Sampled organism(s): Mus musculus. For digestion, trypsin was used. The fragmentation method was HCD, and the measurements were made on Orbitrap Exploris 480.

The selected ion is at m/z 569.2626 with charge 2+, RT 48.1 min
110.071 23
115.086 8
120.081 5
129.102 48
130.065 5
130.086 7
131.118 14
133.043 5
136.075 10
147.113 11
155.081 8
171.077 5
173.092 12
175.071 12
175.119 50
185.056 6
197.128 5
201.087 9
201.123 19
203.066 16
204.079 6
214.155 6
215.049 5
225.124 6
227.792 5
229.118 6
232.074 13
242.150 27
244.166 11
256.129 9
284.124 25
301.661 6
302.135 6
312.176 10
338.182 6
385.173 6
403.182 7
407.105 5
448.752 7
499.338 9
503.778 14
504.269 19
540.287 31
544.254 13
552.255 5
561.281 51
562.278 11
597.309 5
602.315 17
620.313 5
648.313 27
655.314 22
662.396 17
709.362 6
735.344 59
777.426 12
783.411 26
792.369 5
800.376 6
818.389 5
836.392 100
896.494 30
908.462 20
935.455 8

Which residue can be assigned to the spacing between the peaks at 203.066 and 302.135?
The gap amounts to 99.069; the matching residue is valine (V) at residue mass 99.068.

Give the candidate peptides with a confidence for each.
- DSVTSSPGMTR (0.99)

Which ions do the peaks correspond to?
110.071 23 ?
115.086 8 ?
120.081 5 ?
129.102 48 ?
130.065 5 ?
130.086 7 ?
131.118 14 ?
133.043 5 ?
136.075 10 ?
147.113 11 ?
155.081 8 ?
171.077 5 ?
173.092 12 ?
175.071 12 a2
175.119 50 y1
185.056 6 b2-H2O
197.128 5 ?
201.087 9 ?
201.123 19 ?
203.066 16 b2
204.079 6 ?
214.155 6 ?
215.049 5 ?
225.124 6 ?
227.792 5 ?
229.118 6 ?
232.074 13 ?
242.150 27 ?
244.166 11 ?
256.129 9 ?
284.124 25 b3-H2O
301.661 6 ?
302.135 6 b3
312.176 10 ?
338.182 6 ?
385.173 6 b4-H2O
403.182 7 b4
407.105 5 ?
448.752 7 ?
499.338 9 ?
503.778 14 ?
504.269 19 ?
540.287 31 ?
544.254 13 y5-NH3
552.255 5 ?
561.281 51 y5
562.278 11 ?
597.309 5 ?
602.315 17 ?
620.313 5 ?
648.313 27 y6
655.314 22 ?
662.396 17 ?
709.362 6 ?
735.344 59 y7
777.426 12 ?
783.411 26 ?
792.369 5 ?
800.376 6 ?
818.389 5 y8-H2O
836.392 100 y8
896.494 30 ?
908.462 20 ?
935.455 8 y9